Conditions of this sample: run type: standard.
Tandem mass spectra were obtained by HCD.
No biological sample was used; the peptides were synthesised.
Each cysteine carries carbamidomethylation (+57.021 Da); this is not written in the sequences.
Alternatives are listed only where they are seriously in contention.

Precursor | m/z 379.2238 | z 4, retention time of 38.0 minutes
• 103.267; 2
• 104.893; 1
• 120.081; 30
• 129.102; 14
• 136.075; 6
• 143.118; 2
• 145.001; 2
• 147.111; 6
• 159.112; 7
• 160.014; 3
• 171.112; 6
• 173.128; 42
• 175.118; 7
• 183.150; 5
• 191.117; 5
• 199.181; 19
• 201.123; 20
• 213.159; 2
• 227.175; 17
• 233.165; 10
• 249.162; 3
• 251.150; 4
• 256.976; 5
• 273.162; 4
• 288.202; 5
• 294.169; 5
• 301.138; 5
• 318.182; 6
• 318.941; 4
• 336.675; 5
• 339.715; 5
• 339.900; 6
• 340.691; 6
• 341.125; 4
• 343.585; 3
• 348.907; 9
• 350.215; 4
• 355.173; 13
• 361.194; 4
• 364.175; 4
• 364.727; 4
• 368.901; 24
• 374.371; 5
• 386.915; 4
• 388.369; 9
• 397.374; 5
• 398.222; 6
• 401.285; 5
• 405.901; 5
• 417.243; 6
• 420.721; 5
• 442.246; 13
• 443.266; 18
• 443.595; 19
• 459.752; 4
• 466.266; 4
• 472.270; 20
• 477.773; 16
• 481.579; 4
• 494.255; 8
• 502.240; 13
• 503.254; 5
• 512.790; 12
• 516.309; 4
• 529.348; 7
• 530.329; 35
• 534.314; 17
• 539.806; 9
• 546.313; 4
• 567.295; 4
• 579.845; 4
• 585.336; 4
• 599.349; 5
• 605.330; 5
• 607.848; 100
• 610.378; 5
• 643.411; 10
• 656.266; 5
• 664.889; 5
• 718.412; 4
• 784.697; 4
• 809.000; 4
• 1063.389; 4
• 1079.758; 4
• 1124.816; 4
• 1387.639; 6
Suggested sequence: VSLFLHVLKTNDK - near certain
Modifications: none | Elemental formula: C70H116N18O19 | Mass error: -0.2 ppm | Matched intensity: 31% | Cleavages seen: 9 of 12 | Measured neutral mass: 1512.866 Da | Residues the ladder does not order: K9-D12
Annotated peaks: {"120.081": "immonium F", "129.102": "y1-H2O", "147.111": "y1", "159.112": "a2", "273.162": "y7+++", "443.266": "y11+++", "472.270": "y12+++", "477.773": "y8++", "534.314": "y9++", "605.330": "y5", "607.848": "y10++", "718.412": "y6"}